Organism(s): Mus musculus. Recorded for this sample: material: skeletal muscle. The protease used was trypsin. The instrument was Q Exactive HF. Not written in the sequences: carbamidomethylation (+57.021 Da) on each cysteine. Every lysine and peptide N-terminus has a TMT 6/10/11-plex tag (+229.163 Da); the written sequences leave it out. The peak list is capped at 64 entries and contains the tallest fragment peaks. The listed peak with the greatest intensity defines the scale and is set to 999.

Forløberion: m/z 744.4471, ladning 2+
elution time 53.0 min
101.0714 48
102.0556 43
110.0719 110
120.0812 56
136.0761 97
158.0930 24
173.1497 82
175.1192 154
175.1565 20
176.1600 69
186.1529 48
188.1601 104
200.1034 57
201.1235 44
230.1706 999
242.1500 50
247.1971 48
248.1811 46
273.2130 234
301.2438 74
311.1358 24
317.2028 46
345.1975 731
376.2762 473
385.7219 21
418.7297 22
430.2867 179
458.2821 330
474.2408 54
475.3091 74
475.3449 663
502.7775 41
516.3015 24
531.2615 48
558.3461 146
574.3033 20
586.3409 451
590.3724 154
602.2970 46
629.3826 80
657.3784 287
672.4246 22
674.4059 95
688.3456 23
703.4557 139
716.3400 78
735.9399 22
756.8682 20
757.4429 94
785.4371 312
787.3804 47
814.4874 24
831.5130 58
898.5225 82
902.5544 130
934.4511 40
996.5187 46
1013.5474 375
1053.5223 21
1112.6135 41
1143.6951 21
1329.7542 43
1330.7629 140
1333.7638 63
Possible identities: {"DLQAQLDVK": "99%"}
PTMs: only the fixed ones | Calculated monoisotopic mass: 1486.8761 Da | Precursor mass error: +2.4 ppm | Share of listed intensity explained: 73% | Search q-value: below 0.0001 | From protein: Golgin subfamily A member 4 (Golga4, Q91VW5) | Precursor neutral mass: 1486.880 Da | Order not fixed by the main ion series: none
Peak labels: whole tag (230.1706) | b1 (345.1975) | y2 (475.3449) | y1 (376.2762) | b3 (586.3409) | b7 (1013.5474) | b2 (458.2821) | b5 (785.4371) | b4 (657.3784) | a2 (430.2867) | y3 (590.3724) | a3 (558.3461) | y4 (703.4557) | y6 (902.5544) | a5 (757.4429) | b6 (898.5225) | a4 (629.3826) | y5 (831.5130) | int. QA (200.1034) | int. LQ (242.1500) | Q immonium (101.0714) | b7-NH3 (996.5187) | a1 (317.2028) | b8 (1112.6135) | y5-NH3 (814.4874) | precursor-NH3++ (735.9399) | y8 (1143.6951)